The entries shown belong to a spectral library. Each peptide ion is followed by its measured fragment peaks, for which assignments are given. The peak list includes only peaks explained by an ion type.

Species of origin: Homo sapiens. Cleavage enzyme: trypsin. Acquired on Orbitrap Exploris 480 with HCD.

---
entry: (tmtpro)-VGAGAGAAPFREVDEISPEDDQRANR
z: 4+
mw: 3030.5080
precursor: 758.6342
mzs: [112.087,120.081,175.119,186.088,305.215,314.169,322.683,360.199,376.289,380.197,404.283,437.710,461.305,532.342,542.245,550.758,589.363,594.273,627.333,644.358,650.815,660.398,715.337,717.422,742.359,744.370,788.458,801.932,857.388,859.496,866.453,1083.482,1170.516,1306.117]
intensities: [14,10,49,6,31,14,100,13,11,33,19,13,10,7,7,12,20,7,14,14,8,9,20,19,10,7,13,24,8,11,26,15,10,16]
annotation: ["imm(R-NH3)","imm(F)","y1","int(AN)","tag ion","y5-NH3 2+","y5 2+","y3","a1","y6 2+","b1","y7 2+","b2","b3","y9-NH3 2+","y9 2+","b4","y10 2+","y5-NH3","y5","y11 2+","b5","y12 2+","b6","y6-NH3","int(PFREVD)","b7","b14 2+","y7-NH3","b8","b15 2+","y9-NH3","y10-NH3","y25-NH3 2+"]
Match probability: 99%

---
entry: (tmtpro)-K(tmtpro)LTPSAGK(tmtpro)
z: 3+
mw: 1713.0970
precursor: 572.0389
mzs: [305.214,369.262,425.804,451.320,476.327,508.338,562.352,579.378,666.406,763.463,864.510]
intensities: [73,10,9,100,11,14,9,10,7,34,7]
annotation: ["tag ion","b1 2+","b2 2+","y1","b3 2+","y2","y3-NH3","y3","y4","y5","y6"]
Match probability: 99%

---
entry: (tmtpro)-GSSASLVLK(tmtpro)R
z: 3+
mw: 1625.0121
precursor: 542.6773
mzs: [112.087,158.093,175.119,305.215,536.299,590.394,607.337,676.358,694.369,703.479,807.452,906.522,1019.691]
intensities: [13,15,100,78,11,11,15,13,43,11,22,16,10]
annotation: ["imm(R-NH3)","y1-NH3","y1","tag ion","b3","y2-NH3","b4","b5-H2O","b5","y3-NH3","b6","b7","y6"]
Match probability: 99%